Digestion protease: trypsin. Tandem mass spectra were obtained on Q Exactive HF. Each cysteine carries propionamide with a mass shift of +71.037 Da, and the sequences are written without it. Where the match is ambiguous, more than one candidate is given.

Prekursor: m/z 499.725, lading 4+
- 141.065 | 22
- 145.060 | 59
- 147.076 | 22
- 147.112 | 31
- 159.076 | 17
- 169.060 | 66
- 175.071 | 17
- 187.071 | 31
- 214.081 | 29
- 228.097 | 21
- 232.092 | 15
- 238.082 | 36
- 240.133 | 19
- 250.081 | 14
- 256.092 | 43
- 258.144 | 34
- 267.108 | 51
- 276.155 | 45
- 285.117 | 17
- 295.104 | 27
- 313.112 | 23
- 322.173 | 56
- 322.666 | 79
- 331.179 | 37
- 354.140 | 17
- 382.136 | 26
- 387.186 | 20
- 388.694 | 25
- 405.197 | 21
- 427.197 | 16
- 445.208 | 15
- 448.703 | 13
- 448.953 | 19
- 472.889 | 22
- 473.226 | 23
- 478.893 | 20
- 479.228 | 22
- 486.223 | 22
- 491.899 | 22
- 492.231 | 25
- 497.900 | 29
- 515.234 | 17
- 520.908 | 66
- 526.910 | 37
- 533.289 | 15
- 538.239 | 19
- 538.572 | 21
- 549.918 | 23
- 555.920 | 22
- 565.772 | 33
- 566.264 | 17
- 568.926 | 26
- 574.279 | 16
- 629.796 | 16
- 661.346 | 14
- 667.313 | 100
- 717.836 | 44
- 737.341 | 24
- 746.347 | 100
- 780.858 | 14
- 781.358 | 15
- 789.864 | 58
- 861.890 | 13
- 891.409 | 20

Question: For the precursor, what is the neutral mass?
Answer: 1994.871 Da, obtained as 4 × (m/z − 1.00728).

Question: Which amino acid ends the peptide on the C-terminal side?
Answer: Lysine (K).

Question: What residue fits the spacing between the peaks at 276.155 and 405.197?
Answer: The gap comes to 129.042. The residue that fits is glutamate (E), residue mass 129.043.

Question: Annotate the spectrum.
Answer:
- 147.112: y1
- 276.155: y2
- 405.197: y3
- 533.289: y4
- 661.346: y5
- 331.179: y5^2+
- 388.694: y6^2+
- 891.409: y7
- 574.279: y9^2+
- 667.313: y11^2+
- 445.208: y11^3+
- 717.836: y12^2+
- 478.893: y12^3+
- 746.347: y13^2+
- 497.900: y13^3+
- 789.864: y14^2+
- 526.910: y14^3+
- 555.920: y15^3+
- 861.890: y16^2+
- 187.071: b2
- 258.144: y2-H2O
- 387.186: y3-H2O
- 322.173: y5-H2O^2+
- 322.666: y5-NH3^2+
- 565.772: y9-NH3^2+
- 629.796: y10-H2O^2+
- 737.341: y13-H2O^2+
- 780.858: y14-H2O^2+
- 781.358: y14-NH3^2+
- 169.060: b2-H2O
- 256.092: b3-H2O
- 313.112: b4-H2O
- 159.076: a2
- 145.060: internal GS
- 147.076: internal SS-CO
- 175.071: internal SS
- 214.081: internal SGS-H2O
- 232.092: internal SGS
- 479.228: y12^3+ M+1

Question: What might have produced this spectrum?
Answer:
  EGSGSSGTGEQKDN[Deamidated]QKEEK	95%

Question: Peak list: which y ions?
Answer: y1, y2, y3, y4, y5, y6, y7, y9, y11, y12, y13, y14, y15 and y16.

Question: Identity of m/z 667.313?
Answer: The signal at m/z 667.313 is annotated y11^2+: the last 11 residues (GEQKDNQKEEK), charge 2+.